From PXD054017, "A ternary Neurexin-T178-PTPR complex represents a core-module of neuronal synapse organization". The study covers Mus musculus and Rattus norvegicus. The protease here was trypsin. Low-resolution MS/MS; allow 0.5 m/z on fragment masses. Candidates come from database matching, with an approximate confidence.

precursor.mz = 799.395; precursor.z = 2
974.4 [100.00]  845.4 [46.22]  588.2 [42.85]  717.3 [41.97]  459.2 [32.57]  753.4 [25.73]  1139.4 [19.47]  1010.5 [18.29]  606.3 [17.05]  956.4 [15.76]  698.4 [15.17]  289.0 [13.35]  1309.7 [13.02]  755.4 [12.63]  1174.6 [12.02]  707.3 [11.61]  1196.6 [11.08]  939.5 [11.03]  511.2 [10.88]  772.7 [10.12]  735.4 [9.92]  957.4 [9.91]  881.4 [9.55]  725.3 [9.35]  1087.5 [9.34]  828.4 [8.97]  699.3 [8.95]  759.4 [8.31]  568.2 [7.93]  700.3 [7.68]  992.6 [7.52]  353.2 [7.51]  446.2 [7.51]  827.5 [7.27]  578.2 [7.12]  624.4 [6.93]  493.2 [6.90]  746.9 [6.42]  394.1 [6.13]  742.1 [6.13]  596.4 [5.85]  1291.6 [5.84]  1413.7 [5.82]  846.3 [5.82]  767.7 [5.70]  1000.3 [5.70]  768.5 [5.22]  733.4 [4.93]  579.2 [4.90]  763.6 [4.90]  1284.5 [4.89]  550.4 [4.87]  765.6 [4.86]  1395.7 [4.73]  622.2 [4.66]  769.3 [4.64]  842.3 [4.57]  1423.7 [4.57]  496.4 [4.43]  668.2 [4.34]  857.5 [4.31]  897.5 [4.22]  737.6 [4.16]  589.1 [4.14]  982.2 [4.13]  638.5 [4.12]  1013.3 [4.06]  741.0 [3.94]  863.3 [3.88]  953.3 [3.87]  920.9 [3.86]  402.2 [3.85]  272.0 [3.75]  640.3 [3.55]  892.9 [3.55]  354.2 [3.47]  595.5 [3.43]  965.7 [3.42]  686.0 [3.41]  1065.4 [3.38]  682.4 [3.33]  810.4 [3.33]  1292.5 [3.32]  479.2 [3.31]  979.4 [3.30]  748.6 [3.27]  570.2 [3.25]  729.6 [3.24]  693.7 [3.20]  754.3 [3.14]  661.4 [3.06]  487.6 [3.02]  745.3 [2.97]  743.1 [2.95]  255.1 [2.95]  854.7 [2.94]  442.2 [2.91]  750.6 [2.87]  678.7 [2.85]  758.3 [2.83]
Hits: unassigned